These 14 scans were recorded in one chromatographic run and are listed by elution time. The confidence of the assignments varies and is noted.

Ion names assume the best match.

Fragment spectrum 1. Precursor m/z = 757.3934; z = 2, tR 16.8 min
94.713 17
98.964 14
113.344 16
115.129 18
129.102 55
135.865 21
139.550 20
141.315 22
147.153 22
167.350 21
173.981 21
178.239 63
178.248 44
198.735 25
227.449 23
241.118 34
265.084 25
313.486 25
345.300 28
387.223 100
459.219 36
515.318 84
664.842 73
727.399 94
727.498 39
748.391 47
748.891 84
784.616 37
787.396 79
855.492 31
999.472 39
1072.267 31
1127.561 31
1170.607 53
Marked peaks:
387.223	y3
727.399	y6
515.318	y4
748.891	precursor-NH3^2
787.396	b8
664.842	y12^2
129.102	y1-H2O
1170.607	y10
748.391	precursor-H2O^2
999.472	b10
459.219	b5
241.118	int PE(me)
1127.561	b11
855.492	y7
Candidate sequences:
#1 GKGTDEAKPDKPE(me)K	highly likely, 90%

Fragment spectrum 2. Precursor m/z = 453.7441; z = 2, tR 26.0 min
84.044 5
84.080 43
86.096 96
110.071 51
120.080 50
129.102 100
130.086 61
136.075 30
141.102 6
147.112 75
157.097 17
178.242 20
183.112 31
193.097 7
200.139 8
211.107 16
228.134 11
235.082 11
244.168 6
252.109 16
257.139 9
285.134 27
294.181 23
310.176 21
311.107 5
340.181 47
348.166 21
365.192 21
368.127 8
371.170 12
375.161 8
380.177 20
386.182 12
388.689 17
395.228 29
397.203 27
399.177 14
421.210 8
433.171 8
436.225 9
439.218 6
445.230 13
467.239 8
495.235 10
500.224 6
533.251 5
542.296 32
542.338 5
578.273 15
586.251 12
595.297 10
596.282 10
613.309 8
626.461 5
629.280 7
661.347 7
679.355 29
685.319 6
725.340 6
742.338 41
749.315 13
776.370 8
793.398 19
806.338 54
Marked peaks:
129.102	y1-H2O
86.096	imm L/I
147.112	y1
130.086	y1-NH3
110.071	imm H
120.080	imm F
340.181	y5^2
84.080	imm K-NH3
542.296	y4
395.228	y3
679.355	y5
285.134	int HF
397.203	y6^2
294.181	y2
348.166	b3-NH3
365.192	b3
793.398	y6
388.689	y6-NH3^2
252.109	int NH
211.107	b2-NH3
399.177	int NHF
445.230	precursor-NH3^2
386.182	int HFT
228.134	b2
596.282	b5-NH3
595.297	b5-H2O
495.235	b4-NH3
257.139	int HF-CO
613.309	b5
200.139	a2
776.370	y6-NH3
661.347	y5-H2O
500.224	int NHFT
533.251	int HFTF
Candidate sequences:
#1 LNHFTFK	almost certain, 99%

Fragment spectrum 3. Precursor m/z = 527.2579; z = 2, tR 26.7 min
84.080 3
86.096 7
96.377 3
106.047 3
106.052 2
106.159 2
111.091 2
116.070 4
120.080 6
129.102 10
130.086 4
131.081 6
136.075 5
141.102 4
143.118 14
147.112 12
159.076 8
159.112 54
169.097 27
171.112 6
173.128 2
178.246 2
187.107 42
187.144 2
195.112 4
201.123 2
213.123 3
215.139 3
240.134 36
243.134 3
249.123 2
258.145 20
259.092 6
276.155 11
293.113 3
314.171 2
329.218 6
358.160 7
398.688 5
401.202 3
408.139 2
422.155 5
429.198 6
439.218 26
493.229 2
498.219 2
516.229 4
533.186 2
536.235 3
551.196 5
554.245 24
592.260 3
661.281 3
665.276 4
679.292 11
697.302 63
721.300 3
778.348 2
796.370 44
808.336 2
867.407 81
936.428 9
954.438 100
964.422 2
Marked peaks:
954.438	y8
867.407	y7
697.302	y5
159.112	a2
796.370	y6
187.107	b2
240.134	b3-H2O
169.097	b2-H2O
439.218	y3
554.245	y4
258.145	b3
143.118	int AV-CO
147.112	y1
679.292	y5-H2O
276.155	y2
129.102	y1-H2O
936.428	y8-H2O
159.076	int SA
358.160	int VE(me)D
429.198	int AVE(me)D
171.112	int AV
259.092	int E(me)D
131.081	int SA-CO
136.075	imm Y
551.196	int E(me)DYE
398.688	y6^2
422.155	int E(me)DY
130.086	y1-NH3
243.134	int VE(me)
293.113	int YE
401.202	int SAVE(me)
84.080	imm K-NH3
215.139	int VE(me)-CO
536.235	y4-H2O
314.171	int AVE(me)
408.139	int DYE
Candidate sequences:
#1 VSAVE(me)DYEK	highly likely, 90%

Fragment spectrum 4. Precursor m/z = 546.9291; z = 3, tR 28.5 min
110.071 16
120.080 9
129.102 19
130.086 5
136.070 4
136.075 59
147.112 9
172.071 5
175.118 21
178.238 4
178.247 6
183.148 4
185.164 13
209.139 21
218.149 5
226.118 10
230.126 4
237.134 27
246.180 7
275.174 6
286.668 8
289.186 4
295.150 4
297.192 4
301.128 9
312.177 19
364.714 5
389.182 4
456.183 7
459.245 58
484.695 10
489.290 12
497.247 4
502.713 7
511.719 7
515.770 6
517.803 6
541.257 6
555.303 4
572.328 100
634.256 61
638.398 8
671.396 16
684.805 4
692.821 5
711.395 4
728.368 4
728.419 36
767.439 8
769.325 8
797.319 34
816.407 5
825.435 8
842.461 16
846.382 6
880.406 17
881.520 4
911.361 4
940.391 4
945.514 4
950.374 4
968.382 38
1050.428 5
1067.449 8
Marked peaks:
572.328	y4
634.256	b6
136.075	imm Y
459.245	y3
968.382	b9
728.419	y6
797.319	b7
237.134	b2
209.139	a2
175.118	y1
312.177	y2
842.461	y7
671.396	y5
110.071	imm H
484.695	b9^2
120.080	imm F
286.668	y4^2
769.325	a7
825.435	y7-NH3
1067.449	b10
456.183	b8^2
541.257	precursor-NH3^3
1050.428	b10-NH3
692.821	y12-H2O^2
172.071	int NG
364.714	y6^2
295.150	y2-NH3
555.303	y4-NH3
911.361	b8
711.395	y6-NH3
950.374	b9-H2O
940.391	a9
230.126	y3^2
Candidate sequences:
#1 HVQN(-nh3)GDYNGVLFHR	about even, 45%
#2 HVQ(-nh3)NGDYNGVLFHR	less likely, 25%
#3 something else	less likely, 30%

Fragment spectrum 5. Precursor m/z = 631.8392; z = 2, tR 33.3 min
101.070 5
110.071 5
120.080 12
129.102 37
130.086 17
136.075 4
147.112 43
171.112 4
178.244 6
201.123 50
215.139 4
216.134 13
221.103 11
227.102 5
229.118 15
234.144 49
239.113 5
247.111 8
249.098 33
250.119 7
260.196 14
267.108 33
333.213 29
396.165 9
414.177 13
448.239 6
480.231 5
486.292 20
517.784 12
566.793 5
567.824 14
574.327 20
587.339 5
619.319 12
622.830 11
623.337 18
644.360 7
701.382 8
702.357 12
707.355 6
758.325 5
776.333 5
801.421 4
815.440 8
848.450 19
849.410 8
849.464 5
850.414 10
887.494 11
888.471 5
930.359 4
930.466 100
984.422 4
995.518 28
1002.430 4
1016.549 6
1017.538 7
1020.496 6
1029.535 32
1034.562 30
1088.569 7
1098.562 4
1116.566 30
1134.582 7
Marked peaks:
930.466	b8
201.123	a2
234.144	y2
147.112	y1
129.102	y1-H2O
1029.535	b9
1116.566	b10
1034.562	y9
333.213	y3
574.327	y10^2
130.086	y1-NH3
229.118	b2
216.134	y2-H2O
517.784	y9^2
120.080	imm F
619.319	b5
622.830	precursor-H2O^2
887.494	y8
815.440	b7
1088.569	a10
644.360	y6
1017.538	y9-NH3
448.239	y4
1016.549	y9-H2O
1098.562	b10-H2O
Candidate sequences:
#1 DIFSRPVDVSK	almost certain, 99%

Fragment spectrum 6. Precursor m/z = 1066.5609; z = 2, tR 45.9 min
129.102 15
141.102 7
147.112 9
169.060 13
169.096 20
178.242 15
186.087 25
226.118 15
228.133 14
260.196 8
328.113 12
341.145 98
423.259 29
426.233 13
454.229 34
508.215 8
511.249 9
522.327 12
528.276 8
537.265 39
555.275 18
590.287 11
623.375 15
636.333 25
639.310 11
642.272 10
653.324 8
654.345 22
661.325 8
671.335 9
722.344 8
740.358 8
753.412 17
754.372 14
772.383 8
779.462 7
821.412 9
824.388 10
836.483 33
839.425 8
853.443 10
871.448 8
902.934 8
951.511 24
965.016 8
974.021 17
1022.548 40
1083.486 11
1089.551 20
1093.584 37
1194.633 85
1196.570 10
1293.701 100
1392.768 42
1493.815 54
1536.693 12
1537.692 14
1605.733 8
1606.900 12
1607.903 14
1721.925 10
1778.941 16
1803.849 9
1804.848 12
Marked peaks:
1293.701	y12
341.145	int PAGD
1194.633	y11
1493.815	y14
1392.768	y13
1022.548	y9
1093.584	y10
454.229	int PAGDL
836.483	y7
423.259	y3
186.087	b2
951.511	y8
169.096	int PA
555.275	int PAGDLT
974.021	y19^2
1778.941	y17
129.102	y1-H2O
226.118	int QP
623.375	y5
1607.903	y15 M+1
169.060	b2-NH3
522.327	y4
1606.900	y15
639.310	b7
1721.925	y16
147.112	y1
821.412	b9-H2O
965.016	y19-H2O^2
740.358	b8
260.196	y2
839.425	b9
508.215	b6-H2O
722.344	b8-H2O
779.462	y6
141.102	int PA-CO
Candidate sequences:
#1 GQPAGDLTVVTAADGK(fo)TVYLK	highly likely, 90%

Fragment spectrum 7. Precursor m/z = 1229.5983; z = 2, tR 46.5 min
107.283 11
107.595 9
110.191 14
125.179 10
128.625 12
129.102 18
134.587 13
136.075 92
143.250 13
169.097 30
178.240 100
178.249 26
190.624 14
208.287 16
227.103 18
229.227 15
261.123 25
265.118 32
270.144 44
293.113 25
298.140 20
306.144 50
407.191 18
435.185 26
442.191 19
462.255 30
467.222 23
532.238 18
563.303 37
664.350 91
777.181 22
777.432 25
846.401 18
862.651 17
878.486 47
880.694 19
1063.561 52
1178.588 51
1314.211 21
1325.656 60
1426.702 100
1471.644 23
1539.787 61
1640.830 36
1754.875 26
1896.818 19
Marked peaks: none
Candidate sequences: not identified

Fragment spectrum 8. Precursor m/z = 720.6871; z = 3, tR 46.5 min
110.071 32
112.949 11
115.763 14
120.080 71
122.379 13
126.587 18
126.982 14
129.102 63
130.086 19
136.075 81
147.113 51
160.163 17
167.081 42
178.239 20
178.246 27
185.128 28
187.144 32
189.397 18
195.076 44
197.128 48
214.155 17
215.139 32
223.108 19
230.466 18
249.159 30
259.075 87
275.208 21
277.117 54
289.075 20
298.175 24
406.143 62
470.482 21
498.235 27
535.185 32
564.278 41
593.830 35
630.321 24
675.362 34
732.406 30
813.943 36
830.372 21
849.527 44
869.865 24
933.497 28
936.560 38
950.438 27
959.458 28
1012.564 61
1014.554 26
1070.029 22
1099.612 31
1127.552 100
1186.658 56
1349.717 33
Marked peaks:
259.075	b2
136.075	imm Y
120.080	imm F
129.102	y1-H2O
406.143	b3
1186.658	y10
147.113	y1
849.527	y7
195.076	b2-CH4SO
936.560	y8
593.830	y10^2
675.362	y11^2
1349.717	y11
535.185	b4
110.071	imm H
1099.612	y9
298.175	int SPL
275.208	y2
130.086	y1-NH3
Candidate sequences:
#1 (pyro)-EM(ox)FEYLYSYSPLHNLKK	more likely than not, 65%
#2 something else	less likely, 35%

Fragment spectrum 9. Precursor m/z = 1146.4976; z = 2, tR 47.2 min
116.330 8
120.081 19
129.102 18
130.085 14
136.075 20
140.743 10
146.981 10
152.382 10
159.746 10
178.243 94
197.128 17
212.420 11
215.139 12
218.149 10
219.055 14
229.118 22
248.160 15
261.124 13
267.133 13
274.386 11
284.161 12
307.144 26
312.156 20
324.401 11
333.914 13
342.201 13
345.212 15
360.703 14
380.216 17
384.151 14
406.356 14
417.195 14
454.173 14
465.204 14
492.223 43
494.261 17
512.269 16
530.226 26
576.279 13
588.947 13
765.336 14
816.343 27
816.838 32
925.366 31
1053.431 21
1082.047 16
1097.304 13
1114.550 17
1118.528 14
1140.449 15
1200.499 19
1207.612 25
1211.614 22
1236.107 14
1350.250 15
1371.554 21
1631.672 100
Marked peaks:
1631.672	y13
492.223	y4
816.838	y13^2 M+1
925.366	y7
816.343	y13^2
307.144	y2
229.118	b2
1053.431	y8
1371.554	y11
136.075	imm Y
120.081	imm F
1200.499	y9
129.102	y1-H2O
512.269	b5-H2O
765.336	y6
417.195	int DLTS
130.085	y1-NH3
342.201	b3
Candidate sequences:
#1 LDLTSMPYGNFQC(cam)C(pam)VGQC(cam)K	more likely than not, 75%
#2 something else	less likely, 25%

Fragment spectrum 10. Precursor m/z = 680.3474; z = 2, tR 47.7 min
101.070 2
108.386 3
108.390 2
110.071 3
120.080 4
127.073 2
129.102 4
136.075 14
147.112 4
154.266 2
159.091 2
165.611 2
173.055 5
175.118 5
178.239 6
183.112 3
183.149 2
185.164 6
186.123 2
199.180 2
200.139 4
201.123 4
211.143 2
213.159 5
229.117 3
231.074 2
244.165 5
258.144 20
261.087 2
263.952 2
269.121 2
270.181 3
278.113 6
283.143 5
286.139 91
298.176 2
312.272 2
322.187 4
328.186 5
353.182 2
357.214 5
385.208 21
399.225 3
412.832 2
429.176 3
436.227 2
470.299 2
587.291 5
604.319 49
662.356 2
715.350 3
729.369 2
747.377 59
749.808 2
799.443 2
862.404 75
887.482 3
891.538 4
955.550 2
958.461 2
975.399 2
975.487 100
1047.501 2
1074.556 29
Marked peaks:
975.487	y8
286.139	b3
862.404	y7
747.377	y6
604.319	y5
1074.556	y9
385.208	b4
258.144	a3
185.164	int LV-CO
213.159	int LV
328.186	int VLD
587.291	y5-NH3
175.118	y1
357.214	a4
173.055	b2
322.187	y2
120.080	imm F
201.123	int LD-CO
270.181	int GLV
229.117	int LD
729.369	y6-H2O
958.461	y8-NH3
436.227	y3
Candidate sequences:
#1 DGLVLDE(me)PANFR	highly likely, 90%

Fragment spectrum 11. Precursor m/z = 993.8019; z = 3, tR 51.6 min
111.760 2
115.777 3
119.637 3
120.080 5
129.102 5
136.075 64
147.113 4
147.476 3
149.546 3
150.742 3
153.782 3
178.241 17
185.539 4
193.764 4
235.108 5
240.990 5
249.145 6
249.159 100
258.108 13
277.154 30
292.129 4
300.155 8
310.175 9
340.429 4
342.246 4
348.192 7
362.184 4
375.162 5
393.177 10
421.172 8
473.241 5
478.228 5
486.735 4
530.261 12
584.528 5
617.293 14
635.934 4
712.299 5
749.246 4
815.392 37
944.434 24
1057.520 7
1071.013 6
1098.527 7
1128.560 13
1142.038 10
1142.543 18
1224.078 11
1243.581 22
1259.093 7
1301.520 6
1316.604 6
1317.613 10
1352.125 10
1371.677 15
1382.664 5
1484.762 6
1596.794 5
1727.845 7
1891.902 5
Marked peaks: none
Candidate sequences: unidentified

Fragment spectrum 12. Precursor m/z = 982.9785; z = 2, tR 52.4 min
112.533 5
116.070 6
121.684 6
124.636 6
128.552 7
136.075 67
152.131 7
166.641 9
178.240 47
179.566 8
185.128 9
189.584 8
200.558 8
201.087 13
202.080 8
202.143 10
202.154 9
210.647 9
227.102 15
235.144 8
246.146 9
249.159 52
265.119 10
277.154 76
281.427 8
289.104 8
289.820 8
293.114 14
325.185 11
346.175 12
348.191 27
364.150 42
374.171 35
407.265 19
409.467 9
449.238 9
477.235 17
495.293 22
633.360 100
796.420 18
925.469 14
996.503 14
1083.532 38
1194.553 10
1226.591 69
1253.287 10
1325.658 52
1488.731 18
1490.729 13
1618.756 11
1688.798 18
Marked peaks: none
Candidate sequences: unidentified

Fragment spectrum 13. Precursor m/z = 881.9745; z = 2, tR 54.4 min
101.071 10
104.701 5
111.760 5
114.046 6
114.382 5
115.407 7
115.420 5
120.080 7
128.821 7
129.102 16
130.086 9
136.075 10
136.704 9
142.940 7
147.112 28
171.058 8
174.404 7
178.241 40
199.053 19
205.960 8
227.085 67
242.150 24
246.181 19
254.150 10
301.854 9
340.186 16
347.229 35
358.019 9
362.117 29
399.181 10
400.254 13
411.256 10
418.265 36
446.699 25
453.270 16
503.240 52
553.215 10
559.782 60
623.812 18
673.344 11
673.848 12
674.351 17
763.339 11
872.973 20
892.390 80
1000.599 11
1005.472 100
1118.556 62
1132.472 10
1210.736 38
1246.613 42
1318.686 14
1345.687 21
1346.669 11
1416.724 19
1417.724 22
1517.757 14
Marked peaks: none
Candidate sequences: unidentified

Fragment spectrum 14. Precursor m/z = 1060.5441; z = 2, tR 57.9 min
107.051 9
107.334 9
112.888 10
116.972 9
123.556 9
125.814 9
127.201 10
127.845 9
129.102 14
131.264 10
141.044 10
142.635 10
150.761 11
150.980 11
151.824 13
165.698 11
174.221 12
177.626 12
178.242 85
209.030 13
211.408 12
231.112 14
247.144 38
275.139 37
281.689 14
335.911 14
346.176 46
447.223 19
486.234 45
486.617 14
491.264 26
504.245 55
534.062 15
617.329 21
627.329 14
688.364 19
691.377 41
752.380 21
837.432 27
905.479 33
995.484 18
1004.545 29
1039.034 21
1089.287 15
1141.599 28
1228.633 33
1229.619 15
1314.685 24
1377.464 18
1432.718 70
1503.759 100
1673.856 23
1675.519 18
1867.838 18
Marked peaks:
1503.759	y14
1432.718	y13
504.245	b5
346.176	b3
486.234	b5-H2O
691.377	y6
247.144	a2
275.139	b2
905.479	y8
1228.633	y11
1004.545	y9
1141.599	y10
837.432	y16^2
491.264	y4
1314.685	b13
1673.856	y16
617.329	b6
752.380	y14^2
447.223	b4
688.364	b7
129.102	y1-H2O
Candidate sequences:
#1 (+26)-TFATGIAGFSHVVDSIC(cam)AIK	highly likely, 90%

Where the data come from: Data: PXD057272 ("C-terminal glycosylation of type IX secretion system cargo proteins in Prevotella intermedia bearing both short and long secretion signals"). Material from Prevotella intermedia ATCC 25611 = DSM 20706 was analysed. Sample details: strain: ATCC 25611; medium: brain-heart infusion and tryptic soy broth with hemin, vitamin K and cysteine; time: 24 h growth. The digest was prepared with trypsin. Measured on Orbitrap Fusion Lumos (HCD).